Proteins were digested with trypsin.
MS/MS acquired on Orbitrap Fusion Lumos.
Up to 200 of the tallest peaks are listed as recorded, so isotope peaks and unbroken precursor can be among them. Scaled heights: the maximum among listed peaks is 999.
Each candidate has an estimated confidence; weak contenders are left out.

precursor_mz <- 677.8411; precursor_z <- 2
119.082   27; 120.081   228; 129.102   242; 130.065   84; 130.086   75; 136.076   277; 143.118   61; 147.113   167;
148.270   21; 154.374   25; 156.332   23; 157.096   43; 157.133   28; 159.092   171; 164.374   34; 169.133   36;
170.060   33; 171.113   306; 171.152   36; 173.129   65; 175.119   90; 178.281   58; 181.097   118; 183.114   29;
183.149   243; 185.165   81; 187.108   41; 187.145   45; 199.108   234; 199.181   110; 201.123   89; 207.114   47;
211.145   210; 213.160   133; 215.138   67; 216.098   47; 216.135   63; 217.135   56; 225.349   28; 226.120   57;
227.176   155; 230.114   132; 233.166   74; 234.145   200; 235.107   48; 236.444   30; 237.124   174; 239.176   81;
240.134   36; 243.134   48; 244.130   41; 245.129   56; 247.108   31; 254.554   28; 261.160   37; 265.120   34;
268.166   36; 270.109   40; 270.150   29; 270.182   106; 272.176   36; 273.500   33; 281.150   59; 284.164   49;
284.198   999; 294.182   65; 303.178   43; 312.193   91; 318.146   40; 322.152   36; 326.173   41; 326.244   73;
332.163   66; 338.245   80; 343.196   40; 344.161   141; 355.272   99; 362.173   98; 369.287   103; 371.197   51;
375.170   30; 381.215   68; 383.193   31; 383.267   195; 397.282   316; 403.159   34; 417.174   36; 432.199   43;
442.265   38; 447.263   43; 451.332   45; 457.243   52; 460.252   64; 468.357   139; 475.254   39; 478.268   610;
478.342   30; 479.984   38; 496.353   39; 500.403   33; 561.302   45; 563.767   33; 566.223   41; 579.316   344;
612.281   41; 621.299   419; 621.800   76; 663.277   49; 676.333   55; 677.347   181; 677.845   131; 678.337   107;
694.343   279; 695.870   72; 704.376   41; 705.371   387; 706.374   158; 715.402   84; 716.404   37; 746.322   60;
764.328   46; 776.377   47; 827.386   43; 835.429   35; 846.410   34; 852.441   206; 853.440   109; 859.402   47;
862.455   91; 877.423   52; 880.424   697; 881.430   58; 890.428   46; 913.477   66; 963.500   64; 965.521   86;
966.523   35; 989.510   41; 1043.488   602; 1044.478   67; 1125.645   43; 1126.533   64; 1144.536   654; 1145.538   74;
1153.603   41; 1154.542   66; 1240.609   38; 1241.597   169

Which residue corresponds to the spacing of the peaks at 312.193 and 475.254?
The residue matching the gap of 163.061 is tyrosine (Y), residue mass 163.063.

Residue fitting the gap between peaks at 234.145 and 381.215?
The spacing of 147.070 matches phenylalanine (F), whose residue mass is 147.068.

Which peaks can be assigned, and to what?
Imm-F 120.081, y1-H2O 129.102, y1-NH3 130.086, Imm-Y 136.076, y1 147.113, Imm-W 159.092, internal PT-CO 171.113, internal PT-H2O 181.097, a2 183.149, internal PT 199.108, internal FS-CO 207.114, b2 211.145, y2-H2O 216.135, internal PF-CO 217.135, y2 234.145, internal FS 235.107, internal TY-CO 237.124, internal PF 245.129, internal TY-H2O 247.108, internal TY 265.120, a3 284.198, b3-H2O 294.182, b3 312.193, internal PFS 332.163, internal PTY-H2O 344.161, internal PTY 362.173, y3 381.215, y7-NH3^2 432.199, a4 447.263, b4-H2O 457.243, y4-H2O 460.252, b4 475.254, y4 478.268, y5-H2O 561.302, y9-H2O^2 563.767, internal TYWD 566.223, y5 579.316, y10^2 621.299, y10^2 13C 621.800, internal PTYWD 663.277, precursor^2 677.845, y6 694.343, internal PTYWDT 764.328, b7-H2O 859.402, y7 880.424, y7 13C 881.430, y8 1043.488, y9-H2O 1126.533, y9 1144.536, y9 13C 1145.538, y10 1241.597

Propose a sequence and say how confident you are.
* LPTYWDTPFSK, probability 0.99

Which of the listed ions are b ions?
b2, b3 and b4.

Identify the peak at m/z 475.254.
m/z 475.254 is due to b4, that is, the first 4 residues (LPTY), charge 1+.